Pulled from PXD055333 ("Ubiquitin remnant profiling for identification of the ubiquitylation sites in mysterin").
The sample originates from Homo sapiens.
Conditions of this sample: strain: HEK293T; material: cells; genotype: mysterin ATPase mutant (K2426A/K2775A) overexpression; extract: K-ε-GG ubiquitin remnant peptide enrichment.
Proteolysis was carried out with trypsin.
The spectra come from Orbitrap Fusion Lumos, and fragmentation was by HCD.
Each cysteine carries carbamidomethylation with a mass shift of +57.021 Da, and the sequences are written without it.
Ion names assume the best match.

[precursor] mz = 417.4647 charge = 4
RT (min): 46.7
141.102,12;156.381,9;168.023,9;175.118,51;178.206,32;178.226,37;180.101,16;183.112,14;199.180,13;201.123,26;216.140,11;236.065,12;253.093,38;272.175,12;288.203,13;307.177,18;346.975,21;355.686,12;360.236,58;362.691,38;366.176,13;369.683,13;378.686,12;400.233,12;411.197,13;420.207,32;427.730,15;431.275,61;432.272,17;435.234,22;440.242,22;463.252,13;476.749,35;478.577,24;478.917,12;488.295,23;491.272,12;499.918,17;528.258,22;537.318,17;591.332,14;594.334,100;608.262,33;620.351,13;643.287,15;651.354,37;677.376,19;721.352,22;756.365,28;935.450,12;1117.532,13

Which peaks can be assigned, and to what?
175.118 y1 +R; 488.295 y3 +AK(gg); 651.354 y4 +Y; 366.176 b3 +LDH; 756.365 b6 +KFD; 378.686 b6++; 400.233 y2-NH3; 369.683 b6-H2O++; 201.123 a2; 528.258 internal DHKF

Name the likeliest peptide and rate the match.
LDHKFDLM(ox)YAK(gg)R (0.99)

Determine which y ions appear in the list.
y1, y3 and y4.

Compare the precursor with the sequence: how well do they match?
The deviation from the calculated m/z of 417.4647 is 0.0 ppm.